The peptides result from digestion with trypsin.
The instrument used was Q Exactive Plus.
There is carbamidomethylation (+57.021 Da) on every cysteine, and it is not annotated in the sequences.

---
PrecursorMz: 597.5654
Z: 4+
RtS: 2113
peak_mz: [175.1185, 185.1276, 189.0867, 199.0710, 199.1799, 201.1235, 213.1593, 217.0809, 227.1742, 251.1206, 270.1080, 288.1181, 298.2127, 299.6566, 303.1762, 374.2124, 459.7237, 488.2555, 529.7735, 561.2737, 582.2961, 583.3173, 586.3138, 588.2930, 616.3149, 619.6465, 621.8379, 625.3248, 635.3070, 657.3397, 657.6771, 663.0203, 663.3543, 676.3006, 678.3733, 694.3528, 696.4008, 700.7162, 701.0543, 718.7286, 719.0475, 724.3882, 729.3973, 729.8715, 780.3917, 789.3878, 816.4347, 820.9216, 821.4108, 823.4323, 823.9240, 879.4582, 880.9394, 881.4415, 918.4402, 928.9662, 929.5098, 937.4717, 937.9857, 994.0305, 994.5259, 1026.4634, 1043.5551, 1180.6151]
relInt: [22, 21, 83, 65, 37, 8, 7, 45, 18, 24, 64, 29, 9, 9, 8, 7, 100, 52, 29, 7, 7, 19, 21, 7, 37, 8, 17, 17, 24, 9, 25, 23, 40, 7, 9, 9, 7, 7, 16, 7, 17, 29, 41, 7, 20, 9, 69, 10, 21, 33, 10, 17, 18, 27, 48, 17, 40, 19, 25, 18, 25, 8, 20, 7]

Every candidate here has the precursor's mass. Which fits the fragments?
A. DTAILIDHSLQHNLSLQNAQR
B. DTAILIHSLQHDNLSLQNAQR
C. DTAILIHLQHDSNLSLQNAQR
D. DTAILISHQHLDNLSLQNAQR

The answer is A, DTAILIDHSLQHNLSLQNAQR.

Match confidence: 99%
Assigned peaks: y1 at 175.1185 | int. AI at 185.1276 | a2 at 189.0867 | b2-H2O at 199.0710 | int. IL-CO at 199.1799 | int. SL at 201.1235 | b2 at 217.0809 | int. IL at 227.1742 | b3-H2O at 270.1080 | b3 at 288.1181 | int. AIL at 298.2127 | y2 at 303.1762 | y3 at 374.2124 | y4 at 488.2555 | y10-NH3++ at 582.2961 | y5 at 616.3149 | y16+++ at 625.3248 | y17+++ at 663.0203 | y17+++ isotope at 663.3543 | y18+++ at 700.7162 | y18+++ isotope at 701.0543 | y19+++ at 724.3882 | y6 at 729.3973 | b13++ at 729.8715 | y7 at 816.4347 | b15-H2O++ at 820.9216 | b15-NH3++ at 821.4108 | y14++ at 823.4323 | b8 at 879.4582 | y15++ at 880.9394 | y15++ isotope at 881.4415 | y16-NH3++ at 928.9662 | y8 at 929.5098 | y16++ at 937.4717 | y17++ at 994.0305 | y17++ isotope at 994.5259 | y9 at 1043.5551 | y10 at 1180.6151